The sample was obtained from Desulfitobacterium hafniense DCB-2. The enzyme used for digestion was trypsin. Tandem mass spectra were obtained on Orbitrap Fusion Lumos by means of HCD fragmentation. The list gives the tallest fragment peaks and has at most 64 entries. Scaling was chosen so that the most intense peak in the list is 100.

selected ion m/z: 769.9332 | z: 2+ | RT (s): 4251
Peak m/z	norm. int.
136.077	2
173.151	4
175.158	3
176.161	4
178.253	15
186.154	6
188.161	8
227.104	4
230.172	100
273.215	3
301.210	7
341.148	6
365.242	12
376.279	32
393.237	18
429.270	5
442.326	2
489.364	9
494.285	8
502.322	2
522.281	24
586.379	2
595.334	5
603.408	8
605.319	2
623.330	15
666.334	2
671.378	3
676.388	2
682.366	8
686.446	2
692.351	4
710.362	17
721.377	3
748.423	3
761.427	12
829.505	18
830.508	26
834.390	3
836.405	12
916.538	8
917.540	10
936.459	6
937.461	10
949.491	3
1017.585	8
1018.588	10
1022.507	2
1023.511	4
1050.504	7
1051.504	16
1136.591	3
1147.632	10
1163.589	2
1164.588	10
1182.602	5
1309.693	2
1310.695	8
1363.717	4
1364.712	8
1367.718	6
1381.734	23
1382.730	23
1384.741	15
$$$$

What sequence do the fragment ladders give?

The precursor ion at m/z 769.9332 carries charge 2+, so its neutral mass is 1537.852 Da.

y series (read from the C-terminus; start 19.018, water plus a proton):
y1 376.279: +357.261 = K(+229.16)
y2 489.364: +113.085 = L/I
y3 603.408: +114.044 = N
y5 829.505: +226.097 = possibly E + P
y6 916.538: +87.033 = S
y7 1017.585: +101.047 = T
Step from the last y ion to MH+: 521.27 = possibly E + Y, after taking off the terminal +229.16

Beginning at a proton (1.007), read the b ions from the N-terminus:
b1 393.237: +392.230 = Y with the terminal +229.16
b2 522.281: +129.044 = maybe E
b3 623.330: +101.049 = T
b4 710.362: +87.032 = S
b6 936.459: +226.097 = possibly E + P
b7 1050.504: +114.045 = N
b8 1163.589: +113.085 = L/I
Subtract the last b ion from the whole peptide (MH+, less water): 357.26 = K(+229.16)

Together the steps give [TMT6plex]-Y[129.044]TS[226.097]NLK[TMT6plex], with each open stretch written as its mass. Read L as L or I.

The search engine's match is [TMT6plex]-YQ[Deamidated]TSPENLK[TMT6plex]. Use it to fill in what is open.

129.044: Q[Deamidated], 129.043 by calculation
226.097: PE, 226.095 by calculation
Total: 1537.839 Da calculated, 1537.852 Da from the precursor.

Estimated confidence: secure, 99%
What each peak is:
136.077,imm(Y)
230.172,cleaved tag
341.148,int(PEN)
365.242,a1
376.279,y1
393.237,b1
489.364,y2
494.285,a2
522.281,b2
586.379,y3-NH3
595.334,a3
603.408,y3
605.319,b3-H2O
623.330,b3
682.366,a4
692.351,b4-H2O
710.362,b4
761.427,p-NH3^2+
829.505,y5
916.538,y6
936.459,b6
1017.585,y7
1018.588,y7 13C
1022.507,a7
1050.504,b7
1163.589,b8